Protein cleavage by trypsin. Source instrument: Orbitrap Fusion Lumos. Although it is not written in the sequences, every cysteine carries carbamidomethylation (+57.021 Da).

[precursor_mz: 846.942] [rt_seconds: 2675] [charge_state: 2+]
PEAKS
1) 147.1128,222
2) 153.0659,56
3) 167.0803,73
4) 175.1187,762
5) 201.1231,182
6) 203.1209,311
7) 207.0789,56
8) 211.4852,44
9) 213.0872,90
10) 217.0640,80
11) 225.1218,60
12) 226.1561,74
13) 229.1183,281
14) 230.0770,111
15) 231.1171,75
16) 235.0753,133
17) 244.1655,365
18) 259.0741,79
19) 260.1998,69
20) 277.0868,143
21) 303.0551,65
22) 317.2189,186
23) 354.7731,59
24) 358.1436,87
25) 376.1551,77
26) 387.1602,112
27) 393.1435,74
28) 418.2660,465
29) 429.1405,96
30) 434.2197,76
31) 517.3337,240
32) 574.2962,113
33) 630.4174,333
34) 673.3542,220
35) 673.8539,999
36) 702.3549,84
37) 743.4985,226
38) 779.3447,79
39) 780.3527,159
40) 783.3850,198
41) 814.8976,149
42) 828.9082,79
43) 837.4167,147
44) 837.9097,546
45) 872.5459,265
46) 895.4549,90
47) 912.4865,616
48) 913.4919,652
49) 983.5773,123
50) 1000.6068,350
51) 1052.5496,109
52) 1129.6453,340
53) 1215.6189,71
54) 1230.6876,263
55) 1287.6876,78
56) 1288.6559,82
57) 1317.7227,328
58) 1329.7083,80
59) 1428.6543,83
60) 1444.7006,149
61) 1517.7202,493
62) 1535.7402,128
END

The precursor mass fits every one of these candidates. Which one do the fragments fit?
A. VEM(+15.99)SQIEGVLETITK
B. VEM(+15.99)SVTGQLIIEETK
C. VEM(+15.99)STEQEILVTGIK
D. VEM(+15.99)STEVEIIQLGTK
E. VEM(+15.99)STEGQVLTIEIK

It's C: VEM(+15.99)STEQEILVTGIK.

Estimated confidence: firm
Peak assignments: 147.1128 = y1+, 201.1231 = a2+, 229.1183 = b2+, 260.1998 = y2+, 317.2189 = y3+, 358.1436 = b3-H2O+, 376.1551 = b3+, 418.2660 = y4+, 517.3337 = y5+, 630.4174 = y6+, 743.4985 = y7+, 872.5459 = y8+, 983.5773 = y9-NH3+, 1000.6068 = y9+, 1129.6453 = y10+, 1230.6876 = y11+, 1317.7227 = y12+